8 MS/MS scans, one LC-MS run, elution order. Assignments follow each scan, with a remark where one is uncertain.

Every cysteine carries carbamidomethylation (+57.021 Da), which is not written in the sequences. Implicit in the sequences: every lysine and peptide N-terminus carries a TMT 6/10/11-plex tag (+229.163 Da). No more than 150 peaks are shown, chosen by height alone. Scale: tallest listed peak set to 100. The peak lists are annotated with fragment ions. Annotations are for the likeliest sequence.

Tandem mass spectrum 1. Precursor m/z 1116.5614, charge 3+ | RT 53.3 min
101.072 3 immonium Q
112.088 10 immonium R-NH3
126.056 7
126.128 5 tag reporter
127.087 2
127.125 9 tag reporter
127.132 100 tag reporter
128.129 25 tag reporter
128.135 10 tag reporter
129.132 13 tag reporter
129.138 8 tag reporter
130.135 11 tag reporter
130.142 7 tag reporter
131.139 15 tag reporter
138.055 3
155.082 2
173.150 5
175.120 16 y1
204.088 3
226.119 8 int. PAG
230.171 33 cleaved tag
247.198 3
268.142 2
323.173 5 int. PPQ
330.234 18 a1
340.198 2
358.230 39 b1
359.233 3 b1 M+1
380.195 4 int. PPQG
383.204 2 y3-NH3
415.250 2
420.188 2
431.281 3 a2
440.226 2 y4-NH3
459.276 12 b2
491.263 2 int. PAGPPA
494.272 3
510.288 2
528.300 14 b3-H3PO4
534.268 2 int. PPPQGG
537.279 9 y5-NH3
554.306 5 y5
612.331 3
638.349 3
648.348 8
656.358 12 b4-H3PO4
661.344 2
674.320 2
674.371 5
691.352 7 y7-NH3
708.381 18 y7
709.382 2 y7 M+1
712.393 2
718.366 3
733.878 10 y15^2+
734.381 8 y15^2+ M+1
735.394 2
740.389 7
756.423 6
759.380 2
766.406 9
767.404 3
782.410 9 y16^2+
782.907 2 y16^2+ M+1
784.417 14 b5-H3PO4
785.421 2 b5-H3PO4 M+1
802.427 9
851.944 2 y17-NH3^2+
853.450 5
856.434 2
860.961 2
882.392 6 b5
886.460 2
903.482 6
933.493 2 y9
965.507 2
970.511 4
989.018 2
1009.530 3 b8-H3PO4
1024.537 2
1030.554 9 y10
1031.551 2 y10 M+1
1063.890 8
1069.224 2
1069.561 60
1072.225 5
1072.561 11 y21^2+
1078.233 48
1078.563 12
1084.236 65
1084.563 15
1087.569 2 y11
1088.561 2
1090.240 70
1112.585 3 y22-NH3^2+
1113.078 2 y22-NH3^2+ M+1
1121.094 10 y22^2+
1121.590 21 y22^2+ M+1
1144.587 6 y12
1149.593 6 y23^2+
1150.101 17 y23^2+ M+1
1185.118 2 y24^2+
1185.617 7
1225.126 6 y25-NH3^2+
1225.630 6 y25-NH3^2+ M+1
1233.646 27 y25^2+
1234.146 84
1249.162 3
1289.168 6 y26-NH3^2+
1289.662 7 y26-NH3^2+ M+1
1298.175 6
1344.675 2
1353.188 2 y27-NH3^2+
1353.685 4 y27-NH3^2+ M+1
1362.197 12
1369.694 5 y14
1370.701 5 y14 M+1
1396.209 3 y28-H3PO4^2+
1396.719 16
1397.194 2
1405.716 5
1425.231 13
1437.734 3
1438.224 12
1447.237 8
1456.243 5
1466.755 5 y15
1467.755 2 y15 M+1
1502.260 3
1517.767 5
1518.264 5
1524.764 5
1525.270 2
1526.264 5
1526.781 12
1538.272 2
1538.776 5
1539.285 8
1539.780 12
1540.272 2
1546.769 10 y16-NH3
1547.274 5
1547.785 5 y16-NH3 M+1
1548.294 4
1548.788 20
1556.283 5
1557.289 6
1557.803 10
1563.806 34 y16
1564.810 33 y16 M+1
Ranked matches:
  QTS[Phospho]QQPAGPPAQQRPPPQGGPPQPGPGPQR | secure, 98%
Theoretical neutral mass: 3346.6523 Da
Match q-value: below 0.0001

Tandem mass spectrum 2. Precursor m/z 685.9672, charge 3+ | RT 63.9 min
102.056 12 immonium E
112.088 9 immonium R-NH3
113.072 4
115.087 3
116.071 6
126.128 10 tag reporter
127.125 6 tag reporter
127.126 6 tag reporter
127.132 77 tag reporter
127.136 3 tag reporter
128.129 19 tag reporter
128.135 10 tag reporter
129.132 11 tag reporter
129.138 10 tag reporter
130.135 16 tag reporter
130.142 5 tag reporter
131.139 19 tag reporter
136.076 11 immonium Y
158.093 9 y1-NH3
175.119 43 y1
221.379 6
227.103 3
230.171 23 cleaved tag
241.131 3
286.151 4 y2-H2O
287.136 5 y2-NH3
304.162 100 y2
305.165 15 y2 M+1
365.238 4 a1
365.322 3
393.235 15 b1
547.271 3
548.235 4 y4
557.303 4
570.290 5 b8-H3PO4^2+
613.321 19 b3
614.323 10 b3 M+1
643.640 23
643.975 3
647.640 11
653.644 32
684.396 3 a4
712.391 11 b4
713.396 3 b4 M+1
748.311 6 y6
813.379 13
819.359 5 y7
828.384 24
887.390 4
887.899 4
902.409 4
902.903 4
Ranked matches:
  YYGVSS[Phospho]RDAAEEDER | uncertain, 50%
  YYGVS[Phospho]SRDAAEEDER | uncertain, 45%
The peaks do not settle the modification site.

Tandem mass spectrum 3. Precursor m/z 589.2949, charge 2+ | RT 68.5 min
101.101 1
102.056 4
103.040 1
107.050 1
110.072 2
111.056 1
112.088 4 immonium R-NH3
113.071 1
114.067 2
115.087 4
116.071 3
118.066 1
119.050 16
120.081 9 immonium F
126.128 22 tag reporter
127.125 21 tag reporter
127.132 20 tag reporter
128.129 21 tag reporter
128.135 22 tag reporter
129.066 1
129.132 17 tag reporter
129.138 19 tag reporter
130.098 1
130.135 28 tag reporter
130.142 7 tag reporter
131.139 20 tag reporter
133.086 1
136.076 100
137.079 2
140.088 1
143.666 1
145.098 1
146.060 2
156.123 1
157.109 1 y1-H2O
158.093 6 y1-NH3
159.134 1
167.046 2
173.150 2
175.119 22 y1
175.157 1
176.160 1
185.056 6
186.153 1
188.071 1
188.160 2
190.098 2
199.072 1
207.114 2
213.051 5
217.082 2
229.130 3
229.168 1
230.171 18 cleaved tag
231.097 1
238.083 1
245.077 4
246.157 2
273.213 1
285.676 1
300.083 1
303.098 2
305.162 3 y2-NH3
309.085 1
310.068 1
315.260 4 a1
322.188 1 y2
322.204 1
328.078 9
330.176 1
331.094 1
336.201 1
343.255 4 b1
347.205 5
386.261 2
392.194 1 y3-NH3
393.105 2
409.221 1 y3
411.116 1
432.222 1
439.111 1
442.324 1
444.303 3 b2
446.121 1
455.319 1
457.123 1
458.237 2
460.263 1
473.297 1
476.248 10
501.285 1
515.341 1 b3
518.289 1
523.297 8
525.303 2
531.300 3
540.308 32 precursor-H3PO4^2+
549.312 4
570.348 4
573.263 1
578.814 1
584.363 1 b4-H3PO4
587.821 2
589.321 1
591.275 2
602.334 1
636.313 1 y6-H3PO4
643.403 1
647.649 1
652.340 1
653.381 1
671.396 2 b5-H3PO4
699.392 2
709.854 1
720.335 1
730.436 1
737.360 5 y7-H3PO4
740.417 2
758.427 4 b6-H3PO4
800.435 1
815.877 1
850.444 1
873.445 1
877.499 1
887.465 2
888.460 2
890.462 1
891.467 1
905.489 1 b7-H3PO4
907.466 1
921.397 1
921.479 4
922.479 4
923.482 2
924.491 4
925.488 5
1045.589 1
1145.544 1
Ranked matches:
  ITAS[Phospho]SSFR | uncertain, 45%
  ITASS[Phospho]SFR | uncertain, 40%
  ITASSS[Phospho]FR | outside chance, 10%
The peaks do not settle the modification site.

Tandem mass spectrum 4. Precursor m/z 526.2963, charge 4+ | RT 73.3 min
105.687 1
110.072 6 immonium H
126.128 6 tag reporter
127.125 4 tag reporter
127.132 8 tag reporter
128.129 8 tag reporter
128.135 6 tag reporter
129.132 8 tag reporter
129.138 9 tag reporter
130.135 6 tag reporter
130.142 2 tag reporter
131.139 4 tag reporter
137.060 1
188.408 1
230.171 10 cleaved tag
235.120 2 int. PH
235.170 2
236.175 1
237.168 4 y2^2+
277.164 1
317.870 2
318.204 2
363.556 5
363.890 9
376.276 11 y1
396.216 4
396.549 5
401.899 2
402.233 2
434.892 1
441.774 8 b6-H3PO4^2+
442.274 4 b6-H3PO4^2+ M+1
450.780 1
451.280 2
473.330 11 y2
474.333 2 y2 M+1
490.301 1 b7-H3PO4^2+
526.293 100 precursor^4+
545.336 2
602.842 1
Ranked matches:
  QRVSLS[Phospho]PHSTLNPK | favoured, 65%
  QRVS[Phospho]LSPHSTLNPK | outside chance, 15%
  QRVSLSPHS[Phospho]TLNPK | outside chance, 5%
The peaks do not settle the modification site.

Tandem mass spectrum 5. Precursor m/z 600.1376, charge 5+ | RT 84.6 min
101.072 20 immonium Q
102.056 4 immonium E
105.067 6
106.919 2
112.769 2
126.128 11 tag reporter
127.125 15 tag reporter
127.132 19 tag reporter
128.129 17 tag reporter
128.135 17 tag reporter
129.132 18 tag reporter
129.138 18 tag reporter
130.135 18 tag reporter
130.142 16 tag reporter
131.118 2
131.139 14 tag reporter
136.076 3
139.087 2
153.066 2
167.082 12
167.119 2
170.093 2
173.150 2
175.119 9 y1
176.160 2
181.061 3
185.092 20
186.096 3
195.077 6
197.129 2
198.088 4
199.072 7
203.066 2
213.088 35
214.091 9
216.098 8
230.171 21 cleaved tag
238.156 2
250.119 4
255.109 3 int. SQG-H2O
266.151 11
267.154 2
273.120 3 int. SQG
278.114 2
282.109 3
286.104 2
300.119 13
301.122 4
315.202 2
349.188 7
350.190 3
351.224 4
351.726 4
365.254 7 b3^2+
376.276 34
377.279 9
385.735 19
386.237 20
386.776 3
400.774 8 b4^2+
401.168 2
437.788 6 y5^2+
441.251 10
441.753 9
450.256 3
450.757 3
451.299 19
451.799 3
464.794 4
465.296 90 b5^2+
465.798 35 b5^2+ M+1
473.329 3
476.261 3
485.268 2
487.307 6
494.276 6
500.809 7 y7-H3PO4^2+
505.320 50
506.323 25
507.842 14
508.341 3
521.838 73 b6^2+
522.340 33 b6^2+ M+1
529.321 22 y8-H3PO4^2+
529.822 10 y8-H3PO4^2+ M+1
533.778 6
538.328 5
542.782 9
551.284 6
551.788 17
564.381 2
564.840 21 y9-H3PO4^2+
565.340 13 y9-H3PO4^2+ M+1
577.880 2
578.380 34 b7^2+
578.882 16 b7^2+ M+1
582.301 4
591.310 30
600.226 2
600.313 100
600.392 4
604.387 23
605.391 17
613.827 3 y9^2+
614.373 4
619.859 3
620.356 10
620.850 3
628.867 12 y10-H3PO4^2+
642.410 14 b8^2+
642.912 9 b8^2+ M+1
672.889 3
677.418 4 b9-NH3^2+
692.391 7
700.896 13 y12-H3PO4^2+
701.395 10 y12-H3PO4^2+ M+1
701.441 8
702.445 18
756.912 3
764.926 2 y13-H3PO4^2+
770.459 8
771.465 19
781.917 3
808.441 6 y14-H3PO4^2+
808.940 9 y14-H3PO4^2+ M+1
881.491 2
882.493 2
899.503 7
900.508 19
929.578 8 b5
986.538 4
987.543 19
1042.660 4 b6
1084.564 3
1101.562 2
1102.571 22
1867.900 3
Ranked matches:
  KAAAELLQSQGSQAGGS[Phospho]QTLKR | favoured, 80%
  KAAAELLQSQGSQAGGSQT[Phospho]LKR | outside chance, 20%
The peaks do not settle the modification site.

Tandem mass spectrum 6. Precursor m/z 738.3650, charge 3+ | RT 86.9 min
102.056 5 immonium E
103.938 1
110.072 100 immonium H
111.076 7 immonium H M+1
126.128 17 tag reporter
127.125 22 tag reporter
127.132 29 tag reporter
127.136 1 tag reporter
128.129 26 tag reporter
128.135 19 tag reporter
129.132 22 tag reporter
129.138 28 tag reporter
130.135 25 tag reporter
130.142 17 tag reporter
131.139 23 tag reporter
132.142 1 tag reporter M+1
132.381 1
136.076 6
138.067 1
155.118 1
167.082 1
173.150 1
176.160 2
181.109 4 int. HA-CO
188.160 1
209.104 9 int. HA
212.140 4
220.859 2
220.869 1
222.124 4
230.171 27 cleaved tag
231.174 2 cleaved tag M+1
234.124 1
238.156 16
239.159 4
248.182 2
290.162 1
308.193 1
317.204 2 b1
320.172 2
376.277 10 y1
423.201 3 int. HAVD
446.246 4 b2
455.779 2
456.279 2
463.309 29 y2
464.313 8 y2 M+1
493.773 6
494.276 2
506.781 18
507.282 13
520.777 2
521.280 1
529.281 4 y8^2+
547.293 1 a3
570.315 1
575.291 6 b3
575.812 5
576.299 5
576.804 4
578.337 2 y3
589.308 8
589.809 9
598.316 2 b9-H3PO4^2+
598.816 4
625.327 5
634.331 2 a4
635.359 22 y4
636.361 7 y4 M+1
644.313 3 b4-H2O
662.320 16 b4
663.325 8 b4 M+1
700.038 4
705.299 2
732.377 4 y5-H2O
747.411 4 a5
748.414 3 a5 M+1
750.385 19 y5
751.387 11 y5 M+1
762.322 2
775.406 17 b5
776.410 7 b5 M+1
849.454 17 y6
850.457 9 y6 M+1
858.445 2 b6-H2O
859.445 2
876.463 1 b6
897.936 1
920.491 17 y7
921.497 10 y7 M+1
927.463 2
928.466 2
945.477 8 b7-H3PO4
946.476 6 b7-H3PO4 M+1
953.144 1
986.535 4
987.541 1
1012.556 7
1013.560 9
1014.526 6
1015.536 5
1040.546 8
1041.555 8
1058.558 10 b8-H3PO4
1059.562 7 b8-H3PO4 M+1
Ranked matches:
  SEESLTS[Phospho]LHAVDGDSK | probable, 85%
  SEESLT[Phospho]SLHAVDGDSK | outside chance, 10%
The peaks do not settle the modification site.
Theoretical neutral mass: 2212.0666 Da
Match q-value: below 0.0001

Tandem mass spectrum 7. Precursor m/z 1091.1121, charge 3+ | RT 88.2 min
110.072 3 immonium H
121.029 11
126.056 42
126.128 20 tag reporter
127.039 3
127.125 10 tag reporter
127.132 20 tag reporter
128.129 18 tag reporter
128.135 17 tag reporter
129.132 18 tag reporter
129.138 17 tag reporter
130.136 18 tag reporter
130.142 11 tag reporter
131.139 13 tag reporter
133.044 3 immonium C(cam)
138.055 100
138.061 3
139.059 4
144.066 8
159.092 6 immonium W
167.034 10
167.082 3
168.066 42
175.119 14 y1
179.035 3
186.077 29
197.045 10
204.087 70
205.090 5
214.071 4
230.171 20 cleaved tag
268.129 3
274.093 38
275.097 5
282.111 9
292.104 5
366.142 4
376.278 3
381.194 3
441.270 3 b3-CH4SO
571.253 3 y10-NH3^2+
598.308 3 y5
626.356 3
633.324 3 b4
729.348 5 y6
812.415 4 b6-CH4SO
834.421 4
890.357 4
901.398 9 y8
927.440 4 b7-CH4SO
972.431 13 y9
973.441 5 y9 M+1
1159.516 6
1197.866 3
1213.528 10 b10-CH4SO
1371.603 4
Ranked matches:
  M[Oxidation]GAQQDDGNDVCPTS[Phospho]PDWAGDMTQGHR | uncertain, 50%
  M[Oxidation]GAQQDDGNDVCPT[Phospho]SPDWAGDMTQGHR | outside chance, 10%
The peaks do not settle the modification site.

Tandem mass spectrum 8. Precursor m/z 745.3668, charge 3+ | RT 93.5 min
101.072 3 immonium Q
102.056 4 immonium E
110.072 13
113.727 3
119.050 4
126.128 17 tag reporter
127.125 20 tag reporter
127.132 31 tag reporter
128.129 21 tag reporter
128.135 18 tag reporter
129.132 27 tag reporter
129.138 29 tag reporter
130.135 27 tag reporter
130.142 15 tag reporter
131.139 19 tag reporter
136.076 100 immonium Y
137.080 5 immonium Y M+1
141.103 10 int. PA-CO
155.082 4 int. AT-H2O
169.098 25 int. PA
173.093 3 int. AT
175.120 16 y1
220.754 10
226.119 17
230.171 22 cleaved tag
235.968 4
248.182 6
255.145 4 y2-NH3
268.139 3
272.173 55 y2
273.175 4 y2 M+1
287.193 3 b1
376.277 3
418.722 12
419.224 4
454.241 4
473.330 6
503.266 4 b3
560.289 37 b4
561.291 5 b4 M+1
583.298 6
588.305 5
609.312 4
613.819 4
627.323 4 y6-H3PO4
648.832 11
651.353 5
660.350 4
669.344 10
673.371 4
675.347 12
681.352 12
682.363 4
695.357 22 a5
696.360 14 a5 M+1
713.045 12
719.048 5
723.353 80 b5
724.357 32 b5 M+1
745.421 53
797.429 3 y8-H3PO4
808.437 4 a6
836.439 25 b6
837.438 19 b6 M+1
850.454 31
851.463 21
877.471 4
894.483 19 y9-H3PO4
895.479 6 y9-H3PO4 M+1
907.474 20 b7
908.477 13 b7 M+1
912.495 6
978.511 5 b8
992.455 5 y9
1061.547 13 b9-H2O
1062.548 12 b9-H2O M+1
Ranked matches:
  GSEGYLAATYPAVGQTS[Phospho]PR | probable, 95%
Theoretical neutral mass: 2233.0619 Da

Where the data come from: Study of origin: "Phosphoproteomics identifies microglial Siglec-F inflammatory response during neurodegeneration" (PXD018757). Organism(s): Mus musculus. Phosphoproteomics of mouse models of neurodegeneration (CK-p25, 5XFAD, Tau P301S) in hippocampus and cortex, compared with wild-type or control mice. TMT-multiplexed peptides were enriched for phosphotyrosine, MAPK/CDK substrate motifs or global phosphopeptides. Experimental condition: method: TMT labelled, phosphopeptide enrichment, LC-MS/MS. Proteins were digested with trypsin. Fragmentation method: HCD.